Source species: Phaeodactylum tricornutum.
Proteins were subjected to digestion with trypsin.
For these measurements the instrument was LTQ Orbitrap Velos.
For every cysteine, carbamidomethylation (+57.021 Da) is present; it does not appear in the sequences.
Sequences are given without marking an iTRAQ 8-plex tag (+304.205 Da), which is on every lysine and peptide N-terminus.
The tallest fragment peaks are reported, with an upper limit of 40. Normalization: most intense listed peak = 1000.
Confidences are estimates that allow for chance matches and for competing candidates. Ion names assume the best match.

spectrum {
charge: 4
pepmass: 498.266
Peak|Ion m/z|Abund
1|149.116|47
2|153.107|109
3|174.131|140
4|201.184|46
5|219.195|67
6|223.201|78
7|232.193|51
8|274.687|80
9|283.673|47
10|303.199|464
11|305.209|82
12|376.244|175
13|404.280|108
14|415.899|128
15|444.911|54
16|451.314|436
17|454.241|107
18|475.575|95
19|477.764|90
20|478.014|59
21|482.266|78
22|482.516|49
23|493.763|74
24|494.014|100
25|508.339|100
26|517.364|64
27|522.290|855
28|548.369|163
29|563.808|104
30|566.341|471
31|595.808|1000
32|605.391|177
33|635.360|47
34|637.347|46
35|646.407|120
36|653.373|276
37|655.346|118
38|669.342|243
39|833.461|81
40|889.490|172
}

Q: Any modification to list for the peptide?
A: Yes, this peptide has deamidation on Q6 and oxidation on M8.

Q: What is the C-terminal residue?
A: The residue is lysine (K).

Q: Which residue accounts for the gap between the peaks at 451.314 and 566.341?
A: The interval measures 115.027 and matches aspartate (D), residue mass 115.027.

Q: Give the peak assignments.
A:
- y1 +K, 451.314
- y2 +D, 566.341
- y2++, 283.673
- y3 +S, 653.373
- b1 +A, 376.244
- b7++, 522.290
- b8++ +M(ox), 595.808
- b9++ +F, 669.342
- y3-H2O, 635.360
- precursor-CH4SO++++, 482.266
- precursor-H2O++++, 493.763
- precursor-NH3++++, 494.014
- tag ion, 305.209
- precursor-CH4SO++++ 13C, 482.516

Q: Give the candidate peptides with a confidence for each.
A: ALGRPQ(deam)DM(ox)FSDK (0.90)

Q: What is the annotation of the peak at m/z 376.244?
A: The ion b1 gives the peak at m/z 376.244; it corresponds to the first residue (A), charge 1+.

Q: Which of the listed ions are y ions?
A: y1, y2 and y3.

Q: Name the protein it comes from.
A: Photosystem I P700 chlorophyll a apoprotein A1 (psaA, A0T0L9), residues 464 to 475.

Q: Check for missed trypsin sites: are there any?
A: No missed sites.